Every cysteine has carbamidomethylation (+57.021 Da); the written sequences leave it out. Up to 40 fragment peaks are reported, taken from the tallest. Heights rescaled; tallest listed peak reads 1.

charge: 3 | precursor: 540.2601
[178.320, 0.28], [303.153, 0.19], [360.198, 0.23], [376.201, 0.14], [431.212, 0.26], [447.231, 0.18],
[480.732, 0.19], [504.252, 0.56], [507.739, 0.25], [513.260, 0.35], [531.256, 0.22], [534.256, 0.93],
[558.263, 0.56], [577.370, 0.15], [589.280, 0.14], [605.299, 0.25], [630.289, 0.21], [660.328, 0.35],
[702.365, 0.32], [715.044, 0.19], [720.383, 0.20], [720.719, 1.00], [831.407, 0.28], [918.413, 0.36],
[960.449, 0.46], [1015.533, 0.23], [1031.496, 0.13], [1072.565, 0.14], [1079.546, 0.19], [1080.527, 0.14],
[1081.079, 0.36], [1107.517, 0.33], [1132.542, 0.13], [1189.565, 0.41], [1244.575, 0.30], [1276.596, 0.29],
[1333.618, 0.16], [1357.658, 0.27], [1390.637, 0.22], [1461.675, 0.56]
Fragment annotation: {"y4": 360.20, "y5": 447.23, "y6": 504.25, "y7": 605.30, "y7^2": 303.15, "z5": 431.21, "z7": 589.28, "z8": 702.37, "z9": 831.41, "z10": 960.45, "z10^2": 480.73, "z11": 1107.52, "z12": 1244.58, "z13": 1357.66, "b8^2": 507.74, "b9^2": 558.26, "b11^2": 630.29, "c3": 376.20, "c4": 513.26, "c5": 660.33, "c7": 918.41, "c8": 1031.50, "c9": 1132.54, "c10": 1189.57, "c11": 1276.60, "c12": 1333.62, "c13": 1390.64, "c14": 1461.68, "precursor-18^3": 534.26}
Leading candidate: MNLHFEELTGSGGAR - 99%
Formula: C68H107N21O23S
Calculated mass: 1617.7569 Da
Bonds covered: 13 of 14
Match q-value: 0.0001
Order not fixed by the main ion series: M1-N2

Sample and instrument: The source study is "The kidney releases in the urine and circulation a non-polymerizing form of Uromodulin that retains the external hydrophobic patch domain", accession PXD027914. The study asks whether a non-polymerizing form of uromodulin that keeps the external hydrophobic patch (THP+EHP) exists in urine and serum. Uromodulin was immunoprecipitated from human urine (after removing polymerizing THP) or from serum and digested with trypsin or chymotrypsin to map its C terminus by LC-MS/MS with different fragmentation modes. Conditions of this sample: organism: Homo sapiens; method: Orbitrap Fusion Lumos, trypsin digest, EThcD. The protein sample was treated with trypsin for digestion. Which fragmentation method? EThcD.